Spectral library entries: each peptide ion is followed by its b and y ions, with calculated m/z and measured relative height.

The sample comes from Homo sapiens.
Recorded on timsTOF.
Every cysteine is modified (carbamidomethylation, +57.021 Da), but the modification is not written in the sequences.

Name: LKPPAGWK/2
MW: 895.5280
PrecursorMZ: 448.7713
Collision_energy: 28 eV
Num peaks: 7
339.239 100 b3
390.214 24 y3
461.251 74 y4
558.303 66 y5
655.356 59 y6
750.430 88 b7
783.451 77 y7

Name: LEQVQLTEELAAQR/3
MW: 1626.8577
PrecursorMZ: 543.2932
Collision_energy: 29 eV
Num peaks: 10
303.178 63 y2
344.193 76 y6++
445.252 85 y4
459.238 70 y8++
558.336 52 y5
629.344 70 y11++
693.373 80 y12++
757.894 100 y13++
812.451 96 b7
941.494 22 b8

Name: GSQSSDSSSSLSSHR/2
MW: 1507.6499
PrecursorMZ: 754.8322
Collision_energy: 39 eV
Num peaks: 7
599.326 100 y5
686.358 100 y6
773.390 89 y7
860.422 100 y8
1062.481 84 y10
1149.513 53 y11
1236.545 85 y12

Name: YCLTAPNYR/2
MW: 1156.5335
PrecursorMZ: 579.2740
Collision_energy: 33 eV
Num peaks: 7
324.101 72 b2
549.278 83 y4
620.315 59 y5
706.323 60 b6
721.363 100 y6
834.447 55 y7
994.477 41 y8